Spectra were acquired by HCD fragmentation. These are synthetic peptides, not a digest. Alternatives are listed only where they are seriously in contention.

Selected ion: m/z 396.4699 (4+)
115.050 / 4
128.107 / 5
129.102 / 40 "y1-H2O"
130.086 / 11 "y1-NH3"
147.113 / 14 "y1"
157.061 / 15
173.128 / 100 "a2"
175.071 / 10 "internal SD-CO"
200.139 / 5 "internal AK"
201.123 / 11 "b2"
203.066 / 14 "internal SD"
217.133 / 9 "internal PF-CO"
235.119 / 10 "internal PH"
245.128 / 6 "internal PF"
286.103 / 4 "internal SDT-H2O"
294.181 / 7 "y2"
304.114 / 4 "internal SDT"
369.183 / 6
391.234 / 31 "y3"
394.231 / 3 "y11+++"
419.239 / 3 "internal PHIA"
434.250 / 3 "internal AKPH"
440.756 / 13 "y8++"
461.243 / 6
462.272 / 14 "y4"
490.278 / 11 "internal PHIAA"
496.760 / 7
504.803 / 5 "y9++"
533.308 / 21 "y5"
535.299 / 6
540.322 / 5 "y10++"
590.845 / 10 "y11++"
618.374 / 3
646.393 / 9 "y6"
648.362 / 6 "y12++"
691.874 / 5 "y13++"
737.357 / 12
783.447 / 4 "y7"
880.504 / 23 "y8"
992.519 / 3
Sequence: SLSDTAKPHIAAPFK (99%)
Modified residues: none
Monoisotopic mass: 1581.8515 Da
Backbone bonds with an ion: 13 of 14
Stretches of unproven order: S1-L2